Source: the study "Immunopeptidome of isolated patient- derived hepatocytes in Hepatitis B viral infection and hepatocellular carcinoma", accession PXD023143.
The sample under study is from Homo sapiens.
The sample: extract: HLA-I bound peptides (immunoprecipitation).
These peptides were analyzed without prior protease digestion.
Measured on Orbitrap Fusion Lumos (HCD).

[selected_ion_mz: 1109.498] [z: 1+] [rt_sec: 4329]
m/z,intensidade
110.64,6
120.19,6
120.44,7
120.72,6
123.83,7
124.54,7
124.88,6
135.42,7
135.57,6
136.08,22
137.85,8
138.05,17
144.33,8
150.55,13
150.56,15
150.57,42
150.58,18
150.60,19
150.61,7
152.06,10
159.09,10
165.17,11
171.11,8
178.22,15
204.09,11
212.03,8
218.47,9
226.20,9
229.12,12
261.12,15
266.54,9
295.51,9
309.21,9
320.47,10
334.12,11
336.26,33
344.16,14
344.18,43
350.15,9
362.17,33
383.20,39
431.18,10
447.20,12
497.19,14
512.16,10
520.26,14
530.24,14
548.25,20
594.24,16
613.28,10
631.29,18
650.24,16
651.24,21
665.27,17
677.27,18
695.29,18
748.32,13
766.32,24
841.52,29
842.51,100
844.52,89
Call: TPYWM[Oxidation]APEV (99%)
Modifications: oxidation on M5 | Formula: C52H72N10O15S | Theoretical neutral mass: 1108.4899 Da | Backbone bonds with an ion: 4 of 8 | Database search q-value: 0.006 | Observed mass: 1108.491 Da | Residues whose order the peaks leave open: T1-Y3, P7-V9
Labelled peaks:
m/z 136.08: immonium Y
m/z 159.09: immonium W
m/z 171.11: a2
m/z 229.12: y2-18
m/z 344.18: y3
m/z 362.17: b3
m/z 447.20: PYW internal
m/z 497.19: YWM[Oxidation] internal
m/z 520.26: a4
m/z 530.24: b4-18
m/z 548.25: b4
m/z 594.24: PYWM[Oxidation] internal
m/z 631.29: b5-64
m/z 665.27: PYWM[Oxidation]A internal
m/z 677.27: b5-18
m/z 695.29: b5
m/z 748.32: b6-18
m/z 766.32: b6